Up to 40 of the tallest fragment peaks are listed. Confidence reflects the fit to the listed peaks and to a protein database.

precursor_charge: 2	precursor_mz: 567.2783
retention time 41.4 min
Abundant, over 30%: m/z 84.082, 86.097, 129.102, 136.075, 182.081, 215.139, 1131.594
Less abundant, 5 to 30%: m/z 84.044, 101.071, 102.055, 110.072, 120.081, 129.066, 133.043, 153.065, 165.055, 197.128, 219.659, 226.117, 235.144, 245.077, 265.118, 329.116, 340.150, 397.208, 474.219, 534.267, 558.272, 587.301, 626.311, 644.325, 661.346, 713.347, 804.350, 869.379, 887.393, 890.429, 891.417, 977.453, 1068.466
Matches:
  EIDEIHSKY 0.99
Error: +1.8 ppm
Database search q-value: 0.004
Protein: E3 ubiquitin-protein ligase RAD18 (RAD18, Q9NS91)
Position in protein: 334-342
Peak identities:
182.081	y1
397.208	y3
534.267	y4
891.417	y7
340.150	b3-H2O
102.055	a1
215.139	a2
558.272	prec-H2O^2
84.044	imm E-H2O
84.082	imm K-NH3
86.097	imm L/I
110.072	imm H
136.075	imm Y

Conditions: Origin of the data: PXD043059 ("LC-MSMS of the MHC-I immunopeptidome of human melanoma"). The sample was obtained from Homo sapiens. The study maps the MHC class I immunopeptidome of human melanoma to identify tumor antigens for immunotherapy. HLA class I-bound peptides were immunopurified and sequenced by LC-MS/MS, and the peptides were identified against sample-specific databases built from RNA-sequencing. The deposited runs come from several melanoma samples (cell lines or tumor tissues), each injected once or twice, with no treatment groups. The spectra come from peptides that were not subjected to protease digestion. Acquired on orbitrap.